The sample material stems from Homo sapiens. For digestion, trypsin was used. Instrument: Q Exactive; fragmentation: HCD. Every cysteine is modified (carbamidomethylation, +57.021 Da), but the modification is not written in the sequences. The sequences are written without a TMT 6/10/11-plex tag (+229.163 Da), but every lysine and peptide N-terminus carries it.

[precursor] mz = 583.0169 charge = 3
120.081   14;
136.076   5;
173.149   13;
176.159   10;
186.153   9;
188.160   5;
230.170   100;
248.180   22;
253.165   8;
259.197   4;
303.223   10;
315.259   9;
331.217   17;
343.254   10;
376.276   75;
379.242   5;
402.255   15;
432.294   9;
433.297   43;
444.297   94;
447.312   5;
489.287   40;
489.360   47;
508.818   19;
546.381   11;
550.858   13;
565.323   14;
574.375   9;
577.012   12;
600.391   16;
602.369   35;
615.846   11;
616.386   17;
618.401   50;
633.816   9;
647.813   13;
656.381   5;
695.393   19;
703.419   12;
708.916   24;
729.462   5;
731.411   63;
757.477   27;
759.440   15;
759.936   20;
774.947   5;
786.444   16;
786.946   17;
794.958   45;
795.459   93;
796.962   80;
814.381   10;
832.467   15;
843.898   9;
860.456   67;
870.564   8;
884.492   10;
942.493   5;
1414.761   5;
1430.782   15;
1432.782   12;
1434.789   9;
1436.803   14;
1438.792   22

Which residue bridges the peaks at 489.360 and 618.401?
The peaks are 129.041 apart, matching glutamate (E) with residue mass 129.043.

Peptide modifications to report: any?
The answer is no.

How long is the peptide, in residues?
11 residues long.

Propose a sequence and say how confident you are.
TASLEELRELK, probability 99%

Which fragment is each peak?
{"tag ion": 230.170, "a1": 303.223, "b1": 331.217, "y1": 376.276, "y4-NH3²⁺": 379.242, "b2": 402.255, "y5²⁺": 444.297, "b3": 489.287, "y2": 489.360, "y6²⁺": 508.818, "b8²⁺": 565.323, "a4": 574.375, "parent-H2O³⁺": 577.012, "y3-H2O": 600.391, "b4": 602.369, "y3": 618.401, "a5": 703.419, "y10²⁺": 708.916, "b5": 731.411, "y4-NH3": 757.477, "a6": 832.467, "b6": 860.456, "y5-NH3": 870.564}

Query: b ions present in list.
b1, b2, b3, b4, b5, b6 and b8.

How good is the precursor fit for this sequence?
The calculated m/z comes out at 583.0170, for an error of -0.2 ppm.